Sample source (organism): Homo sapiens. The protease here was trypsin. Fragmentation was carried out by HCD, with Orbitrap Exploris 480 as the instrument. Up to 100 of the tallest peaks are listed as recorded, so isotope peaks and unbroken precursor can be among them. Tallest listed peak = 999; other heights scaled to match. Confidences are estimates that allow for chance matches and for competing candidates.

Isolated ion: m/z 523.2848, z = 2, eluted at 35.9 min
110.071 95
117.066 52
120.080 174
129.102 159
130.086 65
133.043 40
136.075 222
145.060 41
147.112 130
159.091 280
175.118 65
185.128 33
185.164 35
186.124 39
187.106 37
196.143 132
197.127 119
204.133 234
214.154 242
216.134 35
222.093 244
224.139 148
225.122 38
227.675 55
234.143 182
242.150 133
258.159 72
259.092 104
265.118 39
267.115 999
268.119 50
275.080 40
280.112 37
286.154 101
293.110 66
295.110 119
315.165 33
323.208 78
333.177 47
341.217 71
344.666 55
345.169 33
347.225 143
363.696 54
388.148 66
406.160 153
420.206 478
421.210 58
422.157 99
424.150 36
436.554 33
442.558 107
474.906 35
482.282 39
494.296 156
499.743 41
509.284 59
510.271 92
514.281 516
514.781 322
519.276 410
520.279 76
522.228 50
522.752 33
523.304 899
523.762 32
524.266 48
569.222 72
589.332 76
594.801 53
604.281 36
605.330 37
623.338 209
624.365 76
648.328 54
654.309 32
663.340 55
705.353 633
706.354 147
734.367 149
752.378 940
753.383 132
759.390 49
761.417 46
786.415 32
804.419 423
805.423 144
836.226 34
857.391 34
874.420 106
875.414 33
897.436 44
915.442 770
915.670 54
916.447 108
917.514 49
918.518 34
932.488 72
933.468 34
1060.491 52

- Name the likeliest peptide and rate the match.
  QLVWVSEGK, 0.99

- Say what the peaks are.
  y1-18: 129.10
y1-17: 130.09
y1: 147.11
immonium W: 159.09
y2-18: 186.12
y2-17: 187.11
y2: 204.13
a2: 214.15
b2-18: 224.14
b2-17: 225.12
b2: 242.15
y3-18: 315.17
b3-18: 323.21
y3: 333.18
b3: 341.22
y6-17^2: 344.67
y6-17^2 isotope: 345.17
y4: 420.21
y4 isotope: 421.21
b4-18: 509.28
b4-17: 510.27
precursor-18^2: 514.28
precursor-18^2 isotope: 514.78
y5: 519.28
y5 isotope: 520.28
y6: 705.35
y6 isotope: 706.35
y7-18: 786.42
y7: 804.42
y7 isotope: 805.42
y8: 917.51
y8 isotope: 918.52